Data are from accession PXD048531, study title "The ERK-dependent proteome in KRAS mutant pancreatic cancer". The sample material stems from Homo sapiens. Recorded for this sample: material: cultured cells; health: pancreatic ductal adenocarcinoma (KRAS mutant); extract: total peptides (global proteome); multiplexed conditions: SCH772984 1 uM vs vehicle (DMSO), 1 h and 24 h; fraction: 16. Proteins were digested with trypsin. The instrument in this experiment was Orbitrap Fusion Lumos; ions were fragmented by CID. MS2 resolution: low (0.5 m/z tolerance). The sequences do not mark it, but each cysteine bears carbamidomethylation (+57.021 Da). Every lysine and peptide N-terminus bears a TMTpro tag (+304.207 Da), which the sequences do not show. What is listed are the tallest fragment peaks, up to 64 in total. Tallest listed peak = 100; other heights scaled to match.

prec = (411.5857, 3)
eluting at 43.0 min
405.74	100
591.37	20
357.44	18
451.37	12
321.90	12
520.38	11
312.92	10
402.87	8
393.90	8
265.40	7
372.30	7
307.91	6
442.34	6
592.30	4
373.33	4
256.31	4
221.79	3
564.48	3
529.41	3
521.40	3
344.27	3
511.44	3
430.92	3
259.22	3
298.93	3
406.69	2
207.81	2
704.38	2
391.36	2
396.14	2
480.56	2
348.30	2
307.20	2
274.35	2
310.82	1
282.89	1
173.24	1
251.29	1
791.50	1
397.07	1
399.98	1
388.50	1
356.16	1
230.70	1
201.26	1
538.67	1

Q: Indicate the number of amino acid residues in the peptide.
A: 8 amino acid residues.

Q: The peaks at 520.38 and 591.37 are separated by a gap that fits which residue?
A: The spacing of 70.99 matches alanine (A), whose residue mass is 71.04.

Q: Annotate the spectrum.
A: 221.79 b1^2 | 265.40 b2^2 | 312.92 b3-H2O^2 | 321.90 b3^2 | 357.44 b4^2 | 405.74 precursor-H2O^3 | 430.92 b5^2 | 442.34 b1 | 480.56 b6^2 | 511.44 b2-H2O | 520.38 y4 | 521.40 y4 isotope | 529.41 b2 | 591.37 y5 | 592.30 y5 isotope | 704.38 y6 | 791.50 y7

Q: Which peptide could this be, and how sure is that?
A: HSLAFVVR
Confidence: 0.99

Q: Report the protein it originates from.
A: Ribosomal protein uL30-like (RPL7L1, Q6DKI1), residues 94 to 101.